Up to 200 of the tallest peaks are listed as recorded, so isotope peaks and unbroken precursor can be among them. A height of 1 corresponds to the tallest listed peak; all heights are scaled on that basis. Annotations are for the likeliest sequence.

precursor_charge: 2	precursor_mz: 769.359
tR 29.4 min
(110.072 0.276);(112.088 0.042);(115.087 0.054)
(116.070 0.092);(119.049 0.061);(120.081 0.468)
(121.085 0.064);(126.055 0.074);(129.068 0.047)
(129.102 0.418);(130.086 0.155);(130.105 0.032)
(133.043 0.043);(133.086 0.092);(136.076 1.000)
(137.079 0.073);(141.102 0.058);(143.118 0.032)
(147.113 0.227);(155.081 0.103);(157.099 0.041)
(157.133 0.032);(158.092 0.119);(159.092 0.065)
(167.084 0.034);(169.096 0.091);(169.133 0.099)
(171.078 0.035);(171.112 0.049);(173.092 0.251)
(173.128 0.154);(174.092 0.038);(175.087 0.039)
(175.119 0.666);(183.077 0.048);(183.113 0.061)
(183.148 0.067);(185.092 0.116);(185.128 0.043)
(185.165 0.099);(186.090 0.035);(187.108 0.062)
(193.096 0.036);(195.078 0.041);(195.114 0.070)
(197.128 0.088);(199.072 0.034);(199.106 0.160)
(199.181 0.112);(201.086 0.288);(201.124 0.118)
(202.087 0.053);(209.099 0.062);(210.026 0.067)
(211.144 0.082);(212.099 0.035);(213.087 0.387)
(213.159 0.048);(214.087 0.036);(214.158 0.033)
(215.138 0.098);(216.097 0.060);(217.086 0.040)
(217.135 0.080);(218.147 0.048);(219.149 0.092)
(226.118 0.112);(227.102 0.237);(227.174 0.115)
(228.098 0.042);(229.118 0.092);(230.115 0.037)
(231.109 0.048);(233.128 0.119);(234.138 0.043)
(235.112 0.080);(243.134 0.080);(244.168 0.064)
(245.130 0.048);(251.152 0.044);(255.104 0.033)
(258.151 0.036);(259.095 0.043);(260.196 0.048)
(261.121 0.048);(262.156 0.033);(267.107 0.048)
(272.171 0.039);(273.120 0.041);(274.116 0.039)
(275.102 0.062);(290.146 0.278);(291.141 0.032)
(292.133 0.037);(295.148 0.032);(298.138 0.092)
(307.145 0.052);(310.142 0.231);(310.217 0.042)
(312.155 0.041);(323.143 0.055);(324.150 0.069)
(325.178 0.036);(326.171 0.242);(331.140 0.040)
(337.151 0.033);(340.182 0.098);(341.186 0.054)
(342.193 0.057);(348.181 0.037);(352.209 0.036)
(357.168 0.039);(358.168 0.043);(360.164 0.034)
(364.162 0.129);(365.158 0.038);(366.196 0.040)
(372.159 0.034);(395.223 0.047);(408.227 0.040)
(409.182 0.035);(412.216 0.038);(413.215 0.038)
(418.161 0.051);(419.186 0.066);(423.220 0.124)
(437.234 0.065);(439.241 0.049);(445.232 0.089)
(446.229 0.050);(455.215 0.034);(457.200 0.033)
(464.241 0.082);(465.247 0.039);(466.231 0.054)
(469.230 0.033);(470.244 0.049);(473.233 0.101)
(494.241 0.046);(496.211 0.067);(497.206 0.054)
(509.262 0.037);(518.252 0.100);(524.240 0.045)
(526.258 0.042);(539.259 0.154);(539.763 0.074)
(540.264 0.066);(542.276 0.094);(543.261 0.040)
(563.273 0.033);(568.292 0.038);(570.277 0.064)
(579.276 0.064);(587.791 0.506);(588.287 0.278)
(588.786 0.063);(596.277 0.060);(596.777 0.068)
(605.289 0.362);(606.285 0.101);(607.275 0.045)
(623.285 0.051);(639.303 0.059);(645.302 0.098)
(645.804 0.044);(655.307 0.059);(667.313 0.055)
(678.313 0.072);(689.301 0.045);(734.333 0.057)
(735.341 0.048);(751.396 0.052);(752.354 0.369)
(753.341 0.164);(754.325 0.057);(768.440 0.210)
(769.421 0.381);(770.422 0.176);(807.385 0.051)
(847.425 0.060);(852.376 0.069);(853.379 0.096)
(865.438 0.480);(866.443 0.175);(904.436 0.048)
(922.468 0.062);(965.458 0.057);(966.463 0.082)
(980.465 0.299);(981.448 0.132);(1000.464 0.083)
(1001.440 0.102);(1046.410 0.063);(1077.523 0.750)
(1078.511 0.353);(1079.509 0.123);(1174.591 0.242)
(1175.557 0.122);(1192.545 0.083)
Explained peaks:
- 112.09: R-NH3 immonium
- 120.08: F immonium
- 121.09: F immonium iso1
- 136.08: Y immonium
- 137.08: Y immonium iso1
- 158.09: y1-NH3+
- 169.10: int SV-H2O
- 173.09: a2+
- 175.12: y1+
- 183.08: b2-H2O+
- 185.09: int PD-CO
- 187.11: int SV
- 201.09: b2+
- 201.12: int DL-CO
- 202.09: b2+ iso1
- 213.09: int PD
- 229.12: int DL
- 233.13: int YP-CO
- 261.12: int YP
- 273.12: y2-NH3+
- 290.15: y2+
- 326.17: int PDL
- 419.19: y3+
- 423.22: int PPDL
- 518.25: y4+
- 539.26: y9++
- 539.76: y9++ iso1
- 540.26: y9++ iso2
- 579.28: y10-NH3++
- 587.79: y10++
- 605.29: y5+
- 734.33: y6-H2O+
- 735.34: y6-H2O+ iso1
- 752.35: y6+
- 847.43: y7-H2O+
- 865.44: y7+
- 866.44: y7+ iso1
- 980.47: y8+
- 1077.52: y9+
- 1174.59: y10+
Top hit: AEYPPDLFSVEDR
Certainty: firm, 99%
Competing matches: none
Modifications: none
Bond coverage: 11 of 12
Protein's organism: Mus musculus
Order taken from the database: A1-E2

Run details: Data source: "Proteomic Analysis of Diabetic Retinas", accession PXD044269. The specimen is from Mus musculus. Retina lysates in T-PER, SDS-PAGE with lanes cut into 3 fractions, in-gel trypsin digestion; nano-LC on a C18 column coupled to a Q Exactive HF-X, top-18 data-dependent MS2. Proteins were proteolysed with trypsin. Fragmentation was done with HCD.